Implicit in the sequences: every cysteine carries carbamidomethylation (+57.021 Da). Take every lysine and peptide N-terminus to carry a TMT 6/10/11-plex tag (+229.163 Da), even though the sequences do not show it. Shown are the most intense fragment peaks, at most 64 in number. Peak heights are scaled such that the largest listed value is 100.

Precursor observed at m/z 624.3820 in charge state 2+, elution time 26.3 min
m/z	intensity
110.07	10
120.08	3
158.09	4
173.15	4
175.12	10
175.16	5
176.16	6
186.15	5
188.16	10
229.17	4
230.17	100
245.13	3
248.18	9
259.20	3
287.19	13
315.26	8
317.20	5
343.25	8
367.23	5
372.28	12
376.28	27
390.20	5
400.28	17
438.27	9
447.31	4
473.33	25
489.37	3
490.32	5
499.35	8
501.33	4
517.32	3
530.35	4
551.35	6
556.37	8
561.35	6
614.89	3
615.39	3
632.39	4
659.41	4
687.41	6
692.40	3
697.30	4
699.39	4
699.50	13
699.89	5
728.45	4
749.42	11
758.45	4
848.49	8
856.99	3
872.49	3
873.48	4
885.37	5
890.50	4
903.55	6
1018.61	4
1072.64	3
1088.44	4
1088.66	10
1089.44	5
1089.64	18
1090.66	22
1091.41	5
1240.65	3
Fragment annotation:
ion	m/z
y1 +K	376.28
y2 +N	490.32
y3 +A	561.35
y4 +M	692.40
y5 +G	749.42
b1 +G	287.19
b3 +VL	499.35
b4 +G	556.37
b5 +M	687.41
b6 +A	758.45
b7 +N	872.49
a1	259.20
a5	659.41
whole tag	230.17
Ranked matches:
  GVLGMANK (prob. 0.55)
  GLVGMANK (prob. 0.40)
These differ by one swap of neighbours.

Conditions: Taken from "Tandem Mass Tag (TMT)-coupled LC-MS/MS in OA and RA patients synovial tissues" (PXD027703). The sample derives from Homo sapiens. Experimental condition: run type: fraction series; material: synovial tissue; mixed groups: rheumatoid arthritis pools and osteoarthritis pools; extract: high pH reversed-phase peptide fraction. Protein cleavage by trypsin. Fragment spectra were generated by HCD and measured on Q Exactive.